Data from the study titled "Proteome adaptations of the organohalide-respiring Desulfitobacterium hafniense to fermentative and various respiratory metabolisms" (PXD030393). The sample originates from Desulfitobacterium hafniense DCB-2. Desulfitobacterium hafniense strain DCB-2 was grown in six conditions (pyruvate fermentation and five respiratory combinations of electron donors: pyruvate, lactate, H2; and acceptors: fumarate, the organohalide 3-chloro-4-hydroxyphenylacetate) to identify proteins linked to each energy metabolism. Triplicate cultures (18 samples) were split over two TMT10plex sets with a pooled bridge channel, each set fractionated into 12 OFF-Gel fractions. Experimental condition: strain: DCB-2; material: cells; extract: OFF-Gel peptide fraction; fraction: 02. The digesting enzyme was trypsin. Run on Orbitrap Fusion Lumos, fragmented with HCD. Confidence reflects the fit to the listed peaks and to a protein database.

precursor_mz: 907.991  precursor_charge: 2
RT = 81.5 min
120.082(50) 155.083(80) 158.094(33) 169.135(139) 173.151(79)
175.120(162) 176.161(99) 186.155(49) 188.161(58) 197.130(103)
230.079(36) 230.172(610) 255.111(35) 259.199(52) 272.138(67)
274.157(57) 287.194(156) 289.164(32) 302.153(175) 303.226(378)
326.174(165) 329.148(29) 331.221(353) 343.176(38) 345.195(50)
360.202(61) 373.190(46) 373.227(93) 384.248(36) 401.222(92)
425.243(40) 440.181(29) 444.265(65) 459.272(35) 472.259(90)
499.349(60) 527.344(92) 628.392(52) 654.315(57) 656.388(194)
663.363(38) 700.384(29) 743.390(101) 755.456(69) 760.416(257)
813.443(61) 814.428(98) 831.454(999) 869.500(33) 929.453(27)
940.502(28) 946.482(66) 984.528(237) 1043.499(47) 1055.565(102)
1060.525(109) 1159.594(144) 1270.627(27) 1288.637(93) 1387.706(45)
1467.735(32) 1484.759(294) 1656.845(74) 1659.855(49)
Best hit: [+229.1629]-TPVEVNDAPGFVANR, 0.99
Modifications: a TMT 6/10/11-plex tag on the N-terminus
Molecular formula: C77[13C]4H128N21[15N]O25
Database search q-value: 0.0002
Measured neutral mass: 1813.967 Da
Order taken from the database: G10-F11
Explained peaks:
| m/z | ion |
|---|---|
| 175.120 | y1 |
| 289.164 | y2 |
| 360.202 | y3 |
| 459.272 | y4 |
| 663.363 | y6 |
| 760.416 | y7 |
| 831.454 | y8 |
| 946.482 | y9 |
| 1060.525 | y10 |
| 1159.594 | y11 |
| 1288.637 | y12 |
| 1387.706 | y13 |
| 1484.759 | y14 |
| 331.221 | b1 |
| 527.344 | b3 |
| 656.388 | b4 |
| 755.456 | b5 |
| 869.500 | b6 |
| 984.528 | b7 |
| 1055.565 | b8 |
| 158.094 | y1-NH3 |
| 272.138 | y2-NH3 |
| 343.176 | y3-NH3 |
| 743.390 | y7-NH3 |
| 814.428 | y8-NH3 |
| 929.453 | y9-NH3 |
| 1043.499 | y10-NH3 |
| 1270.627 | y12-H2O |
| 1467.735 | y14-NH3 |
| 303.226 | a1 |
| 499.349 | a3 |
| 628.392 | a4 |
| 155.083 | int PG |
| 169.135 | int PV-CO |
| 197.130 | int PV |
| 230.079 | int ND |
| 302.153 | int PGF |
| 326.174 | int PVE |
| 329.148 | int VND |
| 373.190 | int APGF |
| 401.222 | int PGFV |
| 425.243 | int PVEV |
| 472.259 | int PGFVA |
| 654.315 | int PVEVND |
| 120.082 | immonium F |
| 230.172 | cleaved tag |